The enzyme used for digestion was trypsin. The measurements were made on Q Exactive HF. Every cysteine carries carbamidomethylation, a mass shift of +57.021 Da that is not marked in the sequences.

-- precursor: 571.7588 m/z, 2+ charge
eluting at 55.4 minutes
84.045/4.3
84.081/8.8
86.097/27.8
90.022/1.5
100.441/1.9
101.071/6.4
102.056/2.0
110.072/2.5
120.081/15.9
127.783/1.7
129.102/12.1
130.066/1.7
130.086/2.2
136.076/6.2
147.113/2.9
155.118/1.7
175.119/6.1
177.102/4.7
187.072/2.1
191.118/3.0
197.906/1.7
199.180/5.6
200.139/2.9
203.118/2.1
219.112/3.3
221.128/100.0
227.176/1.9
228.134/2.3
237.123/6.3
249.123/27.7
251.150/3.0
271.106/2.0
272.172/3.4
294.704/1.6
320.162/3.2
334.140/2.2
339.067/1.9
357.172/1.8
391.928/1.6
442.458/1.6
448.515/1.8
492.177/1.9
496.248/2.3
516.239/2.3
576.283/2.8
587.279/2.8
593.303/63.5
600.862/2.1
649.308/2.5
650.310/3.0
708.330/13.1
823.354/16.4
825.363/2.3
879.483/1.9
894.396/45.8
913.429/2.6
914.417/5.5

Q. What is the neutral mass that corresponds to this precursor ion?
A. From (m/z − 1.00728) × 2 we get 1141.503 Da.

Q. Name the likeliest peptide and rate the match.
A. {"TFADDPTGYR": 0.99}

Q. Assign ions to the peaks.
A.
175.119	y1
496.248	y4
593.303	y5
708.330	y6
823.354	y7
894.396	y8
249.123	b2
320.162	b3
576.283	y5-NH3
221.128	a2
187.072	int. AD
191.118	int. FA-CO
219.112	int. FA
334.140	int. FAD
120.081	immonium F
136.076	immonium Y

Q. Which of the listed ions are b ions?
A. b2 and b3.